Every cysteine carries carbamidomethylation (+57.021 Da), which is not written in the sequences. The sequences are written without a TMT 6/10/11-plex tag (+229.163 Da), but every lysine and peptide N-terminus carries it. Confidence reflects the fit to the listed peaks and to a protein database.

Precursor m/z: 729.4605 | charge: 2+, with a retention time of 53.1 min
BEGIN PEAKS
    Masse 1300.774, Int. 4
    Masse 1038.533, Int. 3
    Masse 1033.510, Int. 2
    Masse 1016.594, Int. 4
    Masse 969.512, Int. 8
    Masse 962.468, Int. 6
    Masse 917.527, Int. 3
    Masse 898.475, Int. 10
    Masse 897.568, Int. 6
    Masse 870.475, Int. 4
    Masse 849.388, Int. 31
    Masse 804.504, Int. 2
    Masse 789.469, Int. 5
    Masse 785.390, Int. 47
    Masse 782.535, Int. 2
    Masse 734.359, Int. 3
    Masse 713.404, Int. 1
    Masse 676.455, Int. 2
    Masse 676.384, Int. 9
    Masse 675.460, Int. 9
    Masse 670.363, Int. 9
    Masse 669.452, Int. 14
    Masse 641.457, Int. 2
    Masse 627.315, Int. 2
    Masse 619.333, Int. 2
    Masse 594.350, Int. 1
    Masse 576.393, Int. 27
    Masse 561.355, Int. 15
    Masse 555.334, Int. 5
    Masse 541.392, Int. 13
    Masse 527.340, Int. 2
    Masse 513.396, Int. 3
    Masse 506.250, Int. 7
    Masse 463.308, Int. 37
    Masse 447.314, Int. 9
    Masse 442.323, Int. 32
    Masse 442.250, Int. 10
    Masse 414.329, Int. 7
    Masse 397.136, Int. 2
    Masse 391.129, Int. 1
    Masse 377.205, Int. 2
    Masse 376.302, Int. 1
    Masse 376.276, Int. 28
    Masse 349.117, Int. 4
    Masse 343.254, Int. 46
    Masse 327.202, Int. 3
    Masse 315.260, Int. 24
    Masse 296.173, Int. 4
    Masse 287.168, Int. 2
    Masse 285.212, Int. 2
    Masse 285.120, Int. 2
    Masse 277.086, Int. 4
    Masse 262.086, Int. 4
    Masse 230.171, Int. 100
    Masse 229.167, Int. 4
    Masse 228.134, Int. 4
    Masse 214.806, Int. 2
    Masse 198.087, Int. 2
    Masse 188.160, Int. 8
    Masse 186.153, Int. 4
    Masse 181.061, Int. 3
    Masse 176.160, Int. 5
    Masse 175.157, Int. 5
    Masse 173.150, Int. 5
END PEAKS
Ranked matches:
* LVVQIDNAK	99%
Elemental formula: C60[13C]8H118N14[15N]2O18
Calculated mass: 1456.9019 Da
Matched intensity: 52%
Bonds covered: 8 of 8
Residues whose order the peaks leave open: none
Peaks accounted for:
tag ion: 230.17
a1: 315.26
internal-VVQ: 327.20
b1: 343.25
y1: 376.28
a2: 414.33
b2: 442.32
y2: 447.31
a3: 513.40
b3: 541.39
y3: 561.36
a4: 641.46
b4: 669.45
y4: 676.38
b5: 782.54
y5: 789.47
b6: 897.57
y6: 917.53
y7: 1016.59
Likely interfering peptide: M(+15.99)EIDDLASNM(+15.99)EVISK, charge 3, m/z 729.04; its peaks: y2 463.31, b2 506.25, y3 576.39, b3 619.33, y4 675.46, b4 734.36, y5 804.50, b5 849.39, b6 962.47, b7 1033.51

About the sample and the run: Organism(s): Mus musculus. Recorded for this sample: material: skeletal muscle. Digestion: trypsin. Instrument: Q Exactive HF.